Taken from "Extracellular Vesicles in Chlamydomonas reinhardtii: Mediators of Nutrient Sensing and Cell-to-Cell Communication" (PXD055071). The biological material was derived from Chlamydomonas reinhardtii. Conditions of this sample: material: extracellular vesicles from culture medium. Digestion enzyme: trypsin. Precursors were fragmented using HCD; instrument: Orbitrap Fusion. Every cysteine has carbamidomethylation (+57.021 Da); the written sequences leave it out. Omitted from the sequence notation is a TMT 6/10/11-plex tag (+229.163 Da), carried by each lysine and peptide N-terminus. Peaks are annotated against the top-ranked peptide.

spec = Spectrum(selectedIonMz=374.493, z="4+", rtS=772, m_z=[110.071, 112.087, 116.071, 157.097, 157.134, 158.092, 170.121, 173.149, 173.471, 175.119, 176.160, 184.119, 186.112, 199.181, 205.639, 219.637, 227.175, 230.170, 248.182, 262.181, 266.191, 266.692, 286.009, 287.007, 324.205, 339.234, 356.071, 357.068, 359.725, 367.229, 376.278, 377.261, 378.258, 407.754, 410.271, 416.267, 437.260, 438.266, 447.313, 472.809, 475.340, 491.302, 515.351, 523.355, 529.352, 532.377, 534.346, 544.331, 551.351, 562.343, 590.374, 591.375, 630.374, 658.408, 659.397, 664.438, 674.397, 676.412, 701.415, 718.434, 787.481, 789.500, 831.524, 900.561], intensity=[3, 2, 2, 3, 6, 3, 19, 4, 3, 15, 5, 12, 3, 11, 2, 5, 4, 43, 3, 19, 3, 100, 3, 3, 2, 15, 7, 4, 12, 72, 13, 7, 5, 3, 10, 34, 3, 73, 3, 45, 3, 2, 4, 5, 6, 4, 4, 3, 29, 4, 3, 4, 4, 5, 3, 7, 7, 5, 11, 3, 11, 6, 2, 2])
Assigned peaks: {"y1 +R": 175.119, "y2 +K": 532.377, "y2^2": 266.692, "y3^2 +D": 324.205, "y4 +A": 718.434, "y4^2": 359.725, "y5 +I": 831.524, "y5^2": 416.267, "y6^2 +I": 472.809, "y7^2 +I": 529.352, "b1 +H": 367.229, "b1^2": 184.119, "b2 +A": 438.266, "b2^2": 219.637, "b3 +I": 551.351, "b4 +I": 664.438, "y1-17": 158.092, "y2-17": 515.351, "y3-17": 630.374, "y4-17": 701.415, "y5-17^2": 407.754, "a1": 339.234, "a2": 410.271, "a3": 523.355, "int. II-28": 199.181, "int. II": 227.175, "int. ADK": 544.331, "Imm-H": 110.071, "Imm-R-17": 112.087, "tag ion": 230.170}
Candidate peptides:
  HAIIIADKR: 0.99
Modifications: only the fixed ones | Formula: C62[13C]8H121N17[15N]2O16 | Bonds covered: 8 of 8 | Protein: Coatomer subunit alpha (CHLRE_13g565850v5, A0A2K3CZA0) | Stretches of unproven order: none